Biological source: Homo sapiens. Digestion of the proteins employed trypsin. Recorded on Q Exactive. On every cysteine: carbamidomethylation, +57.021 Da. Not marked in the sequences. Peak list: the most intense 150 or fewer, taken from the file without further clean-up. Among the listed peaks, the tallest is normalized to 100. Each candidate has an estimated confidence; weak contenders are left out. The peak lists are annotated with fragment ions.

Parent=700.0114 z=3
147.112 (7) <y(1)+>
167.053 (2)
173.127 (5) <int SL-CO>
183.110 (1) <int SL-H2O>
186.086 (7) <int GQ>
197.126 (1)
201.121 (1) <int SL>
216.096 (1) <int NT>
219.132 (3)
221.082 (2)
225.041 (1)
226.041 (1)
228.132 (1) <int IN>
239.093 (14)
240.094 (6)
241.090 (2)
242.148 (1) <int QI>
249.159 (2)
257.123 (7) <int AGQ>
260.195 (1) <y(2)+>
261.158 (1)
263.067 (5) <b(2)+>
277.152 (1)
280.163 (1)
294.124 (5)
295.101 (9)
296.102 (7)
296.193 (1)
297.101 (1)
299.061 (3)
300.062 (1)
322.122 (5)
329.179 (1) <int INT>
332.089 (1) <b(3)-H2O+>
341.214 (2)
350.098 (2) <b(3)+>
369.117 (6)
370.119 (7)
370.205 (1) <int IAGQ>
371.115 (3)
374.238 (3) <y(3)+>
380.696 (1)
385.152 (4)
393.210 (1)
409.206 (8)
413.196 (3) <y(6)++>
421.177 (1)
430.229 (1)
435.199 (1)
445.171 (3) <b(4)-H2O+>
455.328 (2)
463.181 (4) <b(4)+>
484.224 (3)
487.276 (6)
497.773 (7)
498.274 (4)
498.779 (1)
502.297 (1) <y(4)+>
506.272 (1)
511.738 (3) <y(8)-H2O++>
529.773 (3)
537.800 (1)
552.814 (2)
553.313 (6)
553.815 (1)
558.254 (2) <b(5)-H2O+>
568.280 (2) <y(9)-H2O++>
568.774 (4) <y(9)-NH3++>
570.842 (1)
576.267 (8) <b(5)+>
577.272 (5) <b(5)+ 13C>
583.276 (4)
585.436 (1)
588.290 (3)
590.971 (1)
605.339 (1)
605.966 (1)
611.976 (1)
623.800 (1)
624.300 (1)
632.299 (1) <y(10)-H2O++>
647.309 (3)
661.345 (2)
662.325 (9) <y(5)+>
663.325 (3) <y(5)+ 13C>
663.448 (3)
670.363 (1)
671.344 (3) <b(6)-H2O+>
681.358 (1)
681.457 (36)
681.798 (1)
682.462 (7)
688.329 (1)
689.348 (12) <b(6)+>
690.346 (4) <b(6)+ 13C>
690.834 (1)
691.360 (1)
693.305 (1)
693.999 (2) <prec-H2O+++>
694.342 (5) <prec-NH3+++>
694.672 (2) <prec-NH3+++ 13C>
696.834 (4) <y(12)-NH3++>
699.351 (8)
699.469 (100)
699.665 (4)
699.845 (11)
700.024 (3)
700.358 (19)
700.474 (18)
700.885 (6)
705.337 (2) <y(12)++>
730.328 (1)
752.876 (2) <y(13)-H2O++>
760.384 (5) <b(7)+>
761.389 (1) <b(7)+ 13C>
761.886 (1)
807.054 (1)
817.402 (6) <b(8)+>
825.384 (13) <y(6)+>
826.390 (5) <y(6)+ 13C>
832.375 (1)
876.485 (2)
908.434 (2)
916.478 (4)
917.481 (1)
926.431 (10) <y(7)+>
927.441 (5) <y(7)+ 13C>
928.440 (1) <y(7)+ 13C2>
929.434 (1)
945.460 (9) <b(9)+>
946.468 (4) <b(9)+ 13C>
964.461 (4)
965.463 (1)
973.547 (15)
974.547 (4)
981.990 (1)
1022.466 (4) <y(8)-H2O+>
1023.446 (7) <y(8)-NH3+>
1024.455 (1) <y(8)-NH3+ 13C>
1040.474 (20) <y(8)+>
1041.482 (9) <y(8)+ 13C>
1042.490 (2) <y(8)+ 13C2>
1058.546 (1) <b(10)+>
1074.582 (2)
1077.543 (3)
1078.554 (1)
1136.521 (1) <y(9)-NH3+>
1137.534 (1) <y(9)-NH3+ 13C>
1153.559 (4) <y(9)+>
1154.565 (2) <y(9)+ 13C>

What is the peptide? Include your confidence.
M(+15.99)DSLLIAGQINTYCQNIK - firm

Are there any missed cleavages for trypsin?
It has none.